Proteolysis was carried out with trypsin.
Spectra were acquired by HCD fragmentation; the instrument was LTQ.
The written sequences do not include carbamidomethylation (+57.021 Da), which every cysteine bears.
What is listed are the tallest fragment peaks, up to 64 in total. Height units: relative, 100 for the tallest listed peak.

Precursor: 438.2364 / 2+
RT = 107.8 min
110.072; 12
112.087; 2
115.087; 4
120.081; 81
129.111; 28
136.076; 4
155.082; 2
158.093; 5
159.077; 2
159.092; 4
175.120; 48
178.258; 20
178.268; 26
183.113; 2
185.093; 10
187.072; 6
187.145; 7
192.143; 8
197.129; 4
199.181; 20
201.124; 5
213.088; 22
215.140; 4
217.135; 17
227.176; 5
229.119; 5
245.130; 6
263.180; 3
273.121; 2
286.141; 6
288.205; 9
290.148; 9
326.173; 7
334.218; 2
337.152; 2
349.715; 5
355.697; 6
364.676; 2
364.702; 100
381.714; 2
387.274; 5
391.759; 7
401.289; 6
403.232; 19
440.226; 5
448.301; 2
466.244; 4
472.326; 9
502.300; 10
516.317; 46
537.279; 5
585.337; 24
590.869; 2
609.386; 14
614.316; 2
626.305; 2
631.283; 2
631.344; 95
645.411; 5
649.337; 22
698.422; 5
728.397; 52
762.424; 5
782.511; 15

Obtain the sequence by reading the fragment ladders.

Precursor m/z 438.2364 at 2+ works out to 874.458 Da neutral mass.

y series, reading in from the C-terminus, initial value water plus a proton (19.018):
y1 175.120: +156.102 = R
y2 290.148: +115.028 = D
y3 403.232: +113.084 = L/I
y4 516.317: +113.085 = L/I
y5 631.344: +115.027 = D
y6 728.397: +97.053 = P
Remainder from the last y ion to MH+: 147.07 = F

The peptide in the match is FPDLIDR, at 874.455 Da by calculation. These steps cannot tell L from I.

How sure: almost certain
Peaks accounted for: 175.120 is y1 +R, 290.148 is y2 +D, 403.232 is y3 +I, 516.317 is y4 +L, 631.344 is y5 +D, 728.397 is y6 +P, 364.702 is y6++, 245.130 is b2 +FP, 158.093 is y1-NH3, 273.121 is y2-NH3, 614.316 is y5-NH3, 355.697 is y6-H2O++, 217.135 is a2, 185.093 is int PD-CO, 199.181 is int LI-CO, 201.124 is int DL-CO, 213.088 is int PD, 227.176 is int LI, 229.119 is int DL, 326.173 is int PDL, 112.087 is imm R-NH3, 120.081 is imm F